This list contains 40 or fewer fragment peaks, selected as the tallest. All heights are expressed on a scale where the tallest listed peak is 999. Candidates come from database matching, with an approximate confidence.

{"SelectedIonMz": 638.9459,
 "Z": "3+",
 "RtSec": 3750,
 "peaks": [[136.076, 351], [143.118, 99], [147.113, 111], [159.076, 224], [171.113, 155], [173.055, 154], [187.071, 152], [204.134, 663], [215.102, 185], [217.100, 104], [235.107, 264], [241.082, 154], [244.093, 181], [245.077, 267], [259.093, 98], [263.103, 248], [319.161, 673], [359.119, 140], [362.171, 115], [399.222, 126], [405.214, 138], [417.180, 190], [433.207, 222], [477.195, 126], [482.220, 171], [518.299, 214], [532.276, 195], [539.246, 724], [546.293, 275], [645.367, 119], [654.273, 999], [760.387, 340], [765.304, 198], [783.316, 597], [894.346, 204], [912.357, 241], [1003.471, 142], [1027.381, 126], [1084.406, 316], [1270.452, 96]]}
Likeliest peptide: IGLN(+0.98)FVDAGDEEDGYDGK, highly likely, 95%
Calculated mass: 1913.8167 Da
Precursor mass error: -0.4 ppm
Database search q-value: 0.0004
Species: Paracoccus denitrificans
Fragment matches:
- 136.076: immonium Y
- 143.118: a2
- 147.113: y1
- 159.076: int(DA-CO)
- 171.113: b2
- 173.055: int(GD)
- 187.071: int(DA)
- 204.134: y2
- 215.102: int(VD)
- 235.107: int(N(+0.98)F-CO)
- 241.082: int(EE-H2O)
- 244.093: int(DAG)
- 245.077: int(DE)
- 259.093: int(EE)
- 263.103: int(N(+0.98)F)
- 319.161: y3
- 359.119: int(DAGD)
- 362.171: int(N(+0.98)FV)
- 399.222: b4
- 433.207: int(GLN(+0.98)F)
- 477.195: int(N(+0.98)FVD)
- 482.220: y4
- 518.299: a5
- 539.246: y5
- 546.293: b5
- 654.273: y6
- 760.387: b7
- 765.304: y7-H2O
- 783.316: y7
- 894.346: y8-H2O
- 912.357: y8
- 1003.471: b10
- 1027.381: y9
- 1084.406: y10

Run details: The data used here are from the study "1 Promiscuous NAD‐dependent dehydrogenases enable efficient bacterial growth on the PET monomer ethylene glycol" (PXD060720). Source organism: Paracoccus denitrificans SD1. Conditions of this sample: material: cells. Digestion enzyme: trypsin. Instrument: Orbitrap Exploris 480 (fragmentation by HCD).